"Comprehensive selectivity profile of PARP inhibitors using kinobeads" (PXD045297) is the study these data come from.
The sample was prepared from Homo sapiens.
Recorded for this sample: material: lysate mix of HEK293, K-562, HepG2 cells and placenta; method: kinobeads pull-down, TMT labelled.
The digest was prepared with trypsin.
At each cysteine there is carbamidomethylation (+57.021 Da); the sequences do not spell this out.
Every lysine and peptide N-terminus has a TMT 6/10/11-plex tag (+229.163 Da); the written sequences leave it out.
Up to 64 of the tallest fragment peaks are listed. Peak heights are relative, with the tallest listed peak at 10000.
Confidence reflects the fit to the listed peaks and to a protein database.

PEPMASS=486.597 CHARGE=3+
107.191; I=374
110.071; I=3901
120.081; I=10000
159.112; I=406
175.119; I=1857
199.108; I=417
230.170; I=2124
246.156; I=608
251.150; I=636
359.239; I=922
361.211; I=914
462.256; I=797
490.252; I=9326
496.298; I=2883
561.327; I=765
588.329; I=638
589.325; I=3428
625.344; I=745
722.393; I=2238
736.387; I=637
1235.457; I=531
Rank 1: MEVFPEHLAR (confident, 99%)
Modifications: only the fixed ones
Monoisotopic mass: 1456.7700 Da
Explained intensity: 95%
Backbone bonds with an ion: 9 of 9
Protein match: Serine/threonine-protein kinase LATS2 (LATS2, Q9NRM7)
Taxon: Homo sapiens
Fragment ions: 120.081 -> immonium F | 490.252 -> b2 | 110.071 -> immonium H | 589.325 -> b3 | 496.298 -> y4 | 722.393 -> y6 | 230.170 -> intact tag | 175.119 -> y1 | 359.239 -> y3 | 361.211 -> b1 | 462.256 -> a2 | 561.327 -> a3 | 625.344 -> y5 | 736.387 -> b4 | 251.150 -> int. HL | 246.156 -> y2